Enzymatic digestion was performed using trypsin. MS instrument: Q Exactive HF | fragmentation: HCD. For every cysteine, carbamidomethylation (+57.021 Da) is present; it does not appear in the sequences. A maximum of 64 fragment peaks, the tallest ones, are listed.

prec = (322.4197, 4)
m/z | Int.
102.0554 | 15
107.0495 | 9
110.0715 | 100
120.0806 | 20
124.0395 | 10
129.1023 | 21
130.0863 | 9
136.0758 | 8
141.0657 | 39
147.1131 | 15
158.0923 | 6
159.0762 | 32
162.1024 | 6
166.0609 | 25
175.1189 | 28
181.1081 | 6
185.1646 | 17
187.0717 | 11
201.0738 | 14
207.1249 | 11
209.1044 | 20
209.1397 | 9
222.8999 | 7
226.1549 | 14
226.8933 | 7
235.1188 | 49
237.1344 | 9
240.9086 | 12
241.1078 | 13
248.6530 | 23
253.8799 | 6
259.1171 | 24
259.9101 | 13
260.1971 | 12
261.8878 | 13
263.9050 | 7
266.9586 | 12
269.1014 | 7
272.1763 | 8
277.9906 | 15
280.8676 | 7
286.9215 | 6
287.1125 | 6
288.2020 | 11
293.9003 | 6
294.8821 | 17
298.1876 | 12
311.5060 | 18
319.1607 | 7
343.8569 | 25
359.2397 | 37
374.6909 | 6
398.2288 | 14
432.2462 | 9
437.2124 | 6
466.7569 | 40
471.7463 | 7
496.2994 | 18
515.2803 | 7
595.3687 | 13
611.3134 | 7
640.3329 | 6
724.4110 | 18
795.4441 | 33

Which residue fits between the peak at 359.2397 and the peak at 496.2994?
Delta = 137.0597; match: histidine (H) (residue mass 137.0589).

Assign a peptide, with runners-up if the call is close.
AGEPHAEVHALR
Est. probability: 99%
Next best: none close

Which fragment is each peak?
102.0554 (imm. E), 110.0715 (imm. H), 158.0923 (y1-NH3), 175.1189 (y1), 248.6530 (y4(2+)), 288.2020 (y2), 298.1876 (y5(2+)), 311.5060 (y8(3+)), 343.8569 (y9(3+)), 359.2397 (y3), 398.2288 (y7(2+)), 437.2124 (internal-HAEV), 466.7569 (y8(2+)), 496.2994 (y4), 515.2803 (y9(2+)), 595.3687 (y5), 724.4110 (y6), 795.4441 (y7)